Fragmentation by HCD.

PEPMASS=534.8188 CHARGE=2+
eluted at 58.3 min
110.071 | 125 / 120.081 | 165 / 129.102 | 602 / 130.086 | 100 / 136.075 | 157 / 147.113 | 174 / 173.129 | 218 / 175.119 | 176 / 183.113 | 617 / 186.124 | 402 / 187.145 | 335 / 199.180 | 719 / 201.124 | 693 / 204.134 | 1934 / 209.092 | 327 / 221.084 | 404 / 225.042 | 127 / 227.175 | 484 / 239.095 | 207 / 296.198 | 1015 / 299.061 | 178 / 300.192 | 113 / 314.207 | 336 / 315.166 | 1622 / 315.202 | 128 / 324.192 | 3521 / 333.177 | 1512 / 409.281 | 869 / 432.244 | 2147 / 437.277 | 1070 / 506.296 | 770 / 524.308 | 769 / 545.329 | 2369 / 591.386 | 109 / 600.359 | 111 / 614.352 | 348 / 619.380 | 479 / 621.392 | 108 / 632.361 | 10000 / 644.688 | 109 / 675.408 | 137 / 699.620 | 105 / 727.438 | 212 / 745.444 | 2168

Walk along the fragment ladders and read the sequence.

Precursor m/z = 534.8188, charge = 2+, neutral mass = 1067.623 Da.

The y series is read from the C-terminus and starts from water plus a proton (19.018):
y1 147.113: +128.095 = K
y2 204.134: +57.021 = G
y3 333.177: +129.043 = E
y4 432.244: +99.067 = V
y5 545.329: +113.085 = L/I
y6 632.361: +87.032 = S
y7 745.444: +113.083 = L/I
Final y -> MH+: 323.19 = an unread stretch

b-ion series, N-terminus onward, starting at 1.007 (a proton):
b? 324.192: +323.185 = an unread stretch
b? 437.277: +113.085 = L/I
b? 524.308: +87.031 = S

Reading, N- to C-terminus: {323.185}LSLVEGK (unresolved stretches are given as masses). L = Leu or Ile.

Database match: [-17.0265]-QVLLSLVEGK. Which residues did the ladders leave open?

323.185: [-17.0265]-QVL, 323.185 by calculation
The whole peptide comes to 1067.623 Da, against 1067.623 measured.

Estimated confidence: confident
Labelled peaks: y1-H2O+ at 129.102; y1-NH3+ at 130.086; y1+ at 147.113; internal LS-CO at 173.129; a2+ at 183.113; y2-H2O+ at 186.124; internal LL-CO at 199.180; internal LS at 201.124; y2+ at 204.134; internal LL at 227.175; a3+ at 296.198; internal SLV at 300.192; internal LLS at 314.207; y3-H2O+ at 315.166; b3+ at 324.192; y3+ at 333.177; a4+ at 409.281; y4+ at 432.244; b4+ at 437.277; b5-H2O+ at 506.296; b5+ at 524.308; y5+ at 545.329; y6-H2O+ at 614.352; b6-H2O+ at 619.380; y6+ at 632.361; y7-H2O+ at 727.438; y7+ at 745.444